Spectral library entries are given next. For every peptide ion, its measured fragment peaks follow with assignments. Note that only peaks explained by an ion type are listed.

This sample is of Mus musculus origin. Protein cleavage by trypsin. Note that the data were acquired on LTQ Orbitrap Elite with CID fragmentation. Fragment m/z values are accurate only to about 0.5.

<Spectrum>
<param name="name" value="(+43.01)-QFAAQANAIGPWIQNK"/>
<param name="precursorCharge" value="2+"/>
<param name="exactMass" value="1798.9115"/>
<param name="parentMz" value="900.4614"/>
<productMz>1629.2 1411.8 1340.0 1140.8 959.3 958.5 955.8 845.7 843.6 842.5 828.6 785.7 757.7 660.5 390.6</productMz>
<int>7 8 8 12 7 30 14 29 29 100 4 24 8 25 5</int>
<assignment>"y15" "b13" "y12" "y10" "b9+i" "b9" "y8" "b8" "y7+i" "y7" "b8-17" "y6" "b7-17" "b6" "b3"</assignment>
</Spectrum>
How sure: probable, 90%